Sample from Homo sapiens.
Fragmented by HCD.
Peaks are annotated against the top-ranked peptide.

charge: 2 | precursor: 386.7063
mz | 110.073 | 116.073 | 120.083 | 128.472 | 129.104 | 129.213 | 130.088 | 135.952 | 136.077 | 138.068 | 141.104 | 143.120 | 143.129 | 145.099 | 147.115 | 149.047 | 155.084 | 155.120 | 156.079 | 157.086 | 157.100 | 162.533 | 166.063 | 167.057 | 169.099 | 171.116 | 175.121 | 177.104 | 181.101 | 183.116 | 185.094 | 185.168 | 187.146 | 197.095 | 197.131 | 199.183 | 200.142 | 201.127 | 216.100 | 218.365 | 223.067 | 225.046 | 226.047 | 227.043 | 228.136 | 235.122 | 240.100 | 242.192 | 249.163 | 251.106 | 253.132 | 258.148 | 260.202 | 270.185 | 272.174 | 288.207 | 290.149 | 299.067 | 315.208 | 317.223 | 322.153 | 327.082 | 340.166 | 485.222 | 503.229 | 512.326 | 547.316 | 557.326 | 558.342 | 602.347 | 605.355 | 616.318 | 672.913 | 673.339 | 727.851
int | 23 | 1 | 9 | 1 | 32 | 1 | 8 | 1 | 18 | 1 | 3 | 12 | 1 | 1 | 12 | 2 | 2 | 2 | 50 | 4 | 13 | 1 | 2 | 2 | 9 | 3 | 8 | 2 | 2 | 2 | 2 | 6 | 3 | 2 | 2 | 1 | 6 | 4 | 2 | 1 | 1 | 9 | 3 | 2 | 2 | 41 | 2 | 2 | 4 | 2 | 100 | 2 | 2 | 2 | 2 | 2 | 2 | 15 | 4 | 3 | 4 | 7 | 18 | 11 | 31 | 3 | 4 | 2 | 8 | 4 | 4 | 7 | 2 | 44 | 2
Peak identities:
m/z 156.079: y1
m/z 253.132: y2
m/z 340.166: y3
m/z 503.229: y4
m/z 616.318: y5
m/z 673.339: y6
m/z 157.100: b2
m/z 270.185: b3
m/z 138.068: y1-H2O
m/z 235.122: y2-H2O
m/z 322.153: y3-H2O
m/z 485.222: y4-H2O
m/z 129.104: a2
m/z 242.192: a3
m/z 143.120: int GI-CO
m/z 171.116: int GI
m/z 185.094: int SP
m/z 251.106: int YS
m/z 110.073: imm(H)
m/z 136.077: imm(Y)
ID: VGIYSPH
Estimated confidence: firm, 99%
Competing matches: none
Mods: none
Elemental formula: C36H53N9O10
Intensity explained: 68%
From protein: NIF3-like protein 1 (NIF3L1, Q9GZT8)
Position in protein: 121-127
Neutral mass: 771.398 Da
Residues the ladder does not order: none